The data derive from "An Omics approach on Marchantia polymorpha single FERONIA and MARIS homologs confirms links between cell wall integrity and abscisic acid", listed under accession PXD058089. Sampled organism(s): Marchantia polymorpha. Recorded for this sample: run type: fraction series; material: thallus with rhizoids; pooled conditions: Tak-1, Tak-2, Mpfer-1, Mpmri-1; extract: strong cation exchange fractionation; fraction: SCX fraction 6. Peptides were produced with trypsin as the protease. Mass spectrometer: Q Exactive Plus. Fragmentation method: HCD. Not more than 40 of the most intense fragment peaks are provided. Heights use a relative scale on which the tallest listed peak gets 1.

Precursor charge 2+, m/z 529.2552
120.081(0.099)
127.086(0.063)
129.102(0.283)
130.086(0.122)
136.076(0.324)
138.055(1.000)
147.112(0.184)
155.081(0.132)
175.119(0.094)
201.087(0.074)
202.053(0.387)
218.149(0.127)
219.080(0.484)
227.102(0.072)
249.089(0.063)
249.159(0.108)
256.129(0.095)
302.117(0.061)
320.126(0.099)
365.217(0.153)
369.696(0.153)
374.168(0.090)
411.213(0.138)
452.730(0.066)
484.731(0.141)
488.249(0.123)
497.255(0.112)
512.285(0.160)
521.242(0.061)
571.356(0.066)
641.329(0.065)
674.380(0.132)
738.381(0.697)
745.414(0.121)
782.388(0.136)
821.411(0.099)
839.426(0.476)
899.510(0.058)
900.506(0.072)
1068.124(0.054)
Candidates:
1. AM(ox)TPEFFAK | 0.99
Modified residues: oxidation on M2 | Elemental formula: C49H72N10O14S | Monoisotopic mass: 1056.4950 Da | Precursor error: +0.8 ppm | Cleavages seen: 7 of 8 | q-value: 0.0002 | Organism: Marchantia polymorpha | Measured neutral mass: 1056.496 Da
What each peak is: 120.081 imm F; 129.102 y1-H2O; 130.086 y1-NH3; 147.112 y1; 155.081 b2-CH4SO; 218.149 y2; 219.080 b2; 227.102 PE internal; 249.089 M(ox)T internal; 256.129 b3-CH4SO; 302.117 b3-H2O; 320.126 b3; 365.217 y3; 369.696 y6²⁺; 374.168 PEF internal; 411.213 y7-H2O²⁺; 484.731 y8-H2O²⁺; 497.255 prec-CH4SO²⁺; 512.285 y4; 521.242 PEFF internal; 641.329 y5; 738.381 y6; 821.411 y7-H2O; 839.426 y7